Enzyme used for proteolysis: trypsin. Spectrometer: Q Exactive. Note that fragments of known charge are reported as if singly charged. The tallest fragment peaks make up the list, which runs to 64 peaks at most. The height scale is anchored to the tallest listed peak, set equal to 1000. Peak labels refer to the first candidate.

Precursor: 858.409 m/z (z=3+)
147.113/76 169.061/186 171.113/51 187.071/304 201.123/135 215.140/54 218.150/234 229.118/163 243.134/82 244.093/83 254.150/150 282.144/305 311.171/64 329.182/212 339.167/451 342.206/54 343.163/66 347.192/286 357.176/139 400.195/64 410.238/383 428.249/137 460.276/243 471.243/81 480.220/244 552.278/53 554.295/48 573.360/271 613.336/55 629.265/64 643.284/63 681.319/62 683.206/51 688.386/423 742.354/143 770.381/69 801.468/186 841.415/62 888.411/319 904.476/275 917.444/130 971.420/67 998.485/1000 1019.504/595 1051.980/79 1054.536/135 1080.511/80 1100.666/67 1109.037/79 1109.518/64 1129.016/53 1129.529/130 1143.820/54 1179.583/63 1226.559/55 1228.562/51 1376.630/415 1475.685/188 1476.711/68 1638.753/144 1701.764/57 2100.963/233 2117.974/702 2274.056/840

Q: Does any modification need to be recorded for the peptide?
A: No, none.

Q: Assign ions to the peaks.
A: 147.113: y1 +K; 218.150: y2 +A; 347.192: y3 +E; 460.276: y4 +I; 573.360: y5 +L; 688.386: y6 +D; 801.468: y7 +I; 904.476: y8 +C; 1019.504: y9 +D; 1376.630: y12 +DNQ; 1475.685: y13 +V; 1638.753: y14 +Y; 888.411: y15^2 +H; 2117.974: y18 +NEV; 1109.037: y19^2 +V; 2274.056: y20 +G; 187.071: b2 +EG; 357.176: b4 +LG; 201.123: y2-17; 329.182: y3-18; 2100.963: y18-17; 1129.016: y20-17^2; 169.061: b2-18; 282.144: b3-18; 339.167: b4-18; 552.278: b6-18; 681.319: b7-18; 917.444: b9-18; 1080.511: b10-18; 1179.583: b11-18; 171.113: int GL; 215.140: int IE-28; 229.118: int EV; 243.134: int IE; 244.093: int NE; 343.163: int VNE; 400.195: int VHY; 471.243: int DLIE; 480.220: int NEVH

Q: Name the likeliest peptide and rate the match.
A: EGLGVNEVHYVDNQDCIDLIEAK (99%)